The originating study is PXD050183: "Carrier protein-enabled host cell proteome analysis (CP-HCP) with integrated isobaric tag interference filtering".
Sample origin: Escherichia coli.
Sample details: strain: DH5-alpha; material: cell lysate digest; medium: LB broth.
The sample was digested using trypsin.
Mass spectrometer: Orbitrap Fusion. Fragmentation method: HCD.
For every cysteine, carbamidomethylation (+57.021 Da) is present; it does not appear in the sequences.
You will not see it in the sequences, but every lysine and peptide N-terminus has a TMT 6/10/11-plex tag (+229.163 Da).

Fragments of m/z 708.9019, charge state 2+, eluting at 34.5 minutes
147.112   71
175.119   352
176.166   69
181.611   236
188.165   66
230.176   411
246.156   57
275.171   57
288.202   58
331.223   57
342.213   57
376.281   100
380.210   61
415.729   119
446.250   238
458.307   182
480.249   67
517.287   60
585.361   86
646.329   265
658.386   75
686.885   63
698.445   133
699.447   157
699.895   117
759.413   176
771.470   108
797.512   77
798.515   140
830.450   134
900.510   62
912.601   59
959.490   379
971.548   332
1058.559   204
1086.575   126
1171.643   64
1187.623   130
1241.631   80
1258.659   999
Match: TDAEIAEVLAR (0.99)
PTMs: only the fixed ones
Molecular formula: C58[13C]4H106N15[15N]O21
Calculated monoisotopic mass: 1415.7823 Da
Error: +4.9 ppm
Share of listed intensity explained: 48%
Bond coverage: 10 of 10
Protein match: Chaperone protein ClpB (clpB, P63285)
Location: 532-542
Precursor neutral mass: 1415.789 Da
Cleavage: one end was not made by the enzyme
Fragment assignments: 959.490: b7, 175.119: y1, 971.548: y9, 646.329: b4, 446.250: b2, 1058.559: b8, 458.307: y4, 759.413: b5, 830.450: b6, 1086.575: y10, 699.895: prec-18^2, 771.470: y7, 658.386: y6, 1171.643: b9, 900.510: y8, 517.287: b3, 342.213: y3-17, 331.223: b1, 246.156: y2